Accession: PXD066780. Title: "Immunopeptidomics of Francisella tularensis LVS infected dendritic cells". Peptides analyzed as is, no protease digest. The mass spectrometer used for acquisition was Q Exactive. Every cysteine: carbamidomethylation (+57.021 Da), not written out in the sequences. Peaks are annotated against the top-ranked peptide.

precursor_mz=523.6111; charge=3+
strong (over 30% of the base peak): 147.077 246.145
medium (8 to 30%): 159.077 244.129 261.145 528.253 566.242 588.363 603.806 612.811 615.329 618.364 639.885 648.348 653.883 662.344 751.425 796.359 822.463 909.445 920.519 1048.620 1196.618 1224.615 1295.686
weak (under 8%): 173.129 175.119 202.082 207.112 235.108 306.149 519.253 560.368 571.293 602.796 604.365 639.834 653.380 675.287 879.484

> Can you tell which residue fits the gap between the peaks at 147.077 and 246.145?
That is a gap of 99.068, so it matches valine (V) (residue mass 99.068).

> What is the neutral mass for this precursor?
Neutral mass = 3 × (m/z − 1.00728) = 1567.811 Da.

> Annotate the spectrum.
147.077 [y1]; 246.145 [y2]; 1224.615 [b12]; 612.811 [b12^2+]; 603.806 [b12-H2O^2+]; 662.344 [b13^2+]; 751.425 [b6]; 588.363 [b5]; 822.463 [b7]; 1196.618 [a12]; 244.129 [SGV internal]; 202.082 [SN internal]; 235.108 [YA internal]; 207.112 [YA-CO internal]; 879.484 [b8]; 560.368 [a5]

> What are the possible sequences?
GRKFVYAGSNSGVVQ [99%]

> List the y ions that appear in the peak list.
y1 and y2.

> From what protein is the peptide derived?
Semaphorin-4D (Sema4d, O09126, Mus musculus), residues 483 to 497.

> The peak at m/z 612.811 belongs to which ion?
m/z: 612.811 | Ion: b12^2+ | Description: the first 12 residues (GRKFVYAGSNSG), charge 2+